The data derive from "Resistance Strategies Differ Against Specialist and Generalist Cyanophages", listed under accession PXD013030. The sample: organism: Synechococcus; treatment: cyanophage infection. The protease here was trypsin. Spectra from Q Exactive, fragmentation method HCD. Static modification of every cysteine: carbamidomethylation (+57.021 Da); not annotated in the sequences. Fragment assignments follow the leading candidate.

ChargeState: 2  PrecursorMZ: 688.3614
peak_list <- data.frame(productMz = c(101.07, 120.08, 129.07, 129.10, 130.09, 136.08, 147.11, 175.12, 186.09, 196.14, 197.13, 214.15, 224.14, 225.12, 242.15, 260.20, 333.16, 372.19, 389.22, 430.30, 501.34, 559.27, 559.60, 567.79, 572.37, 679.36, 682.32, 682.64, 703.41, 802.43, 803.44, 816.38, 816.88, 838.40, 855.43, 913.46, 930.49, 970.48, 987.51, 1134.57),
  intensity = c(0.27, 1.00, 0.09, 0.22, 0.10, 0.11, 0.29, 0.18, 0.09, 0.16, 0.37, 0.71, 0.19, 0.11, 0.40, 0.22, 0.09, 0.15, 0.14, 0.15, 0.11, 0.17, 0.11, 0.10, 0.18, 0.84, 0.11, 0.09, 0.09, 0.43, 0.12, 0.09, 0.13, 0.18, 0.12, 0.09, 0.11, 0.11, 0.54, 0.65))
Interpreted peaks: 147.11 is y(1)+, 260.20 is y(2)+, 430.30 is y(4)+, 501.34 is y(5)+, 572.37 is y(6)+, 802.43 is y(8)+, 930.49 is y(9)+, 987.51 is y(10)+, 1134.57 is y(11)+, 567.79 is y(11)++, 242.15 is b(2)+, 389.22 is b(3)+, 129.10 is y(1)-H2O+, 130.09 is y(1)-NH3+, 913.46 is y(9)-NH3+, 970.48 is y(10)-NH3+, 224.14 is b(2)-H2O+, 225.12 is b(2)-NH3+, 372.19 is b(3)-NH3+, 101.07 is a(1)+, 214.15 is a(2)+, 679.36 is precursor-H2O++, 129.07 is int AG, 186.09 is int GQ, 333.16 is int FGQ, 120.08 is Imm-F
Top hit: QLFGQDDAAGLLK (0.99)
Elemental formula: C61H98N16O20
Calculated mass: 1374.7143 Da
Mass error: -4.4 ppm
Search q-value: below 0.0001
Measured neutral mass: 1374.708 Da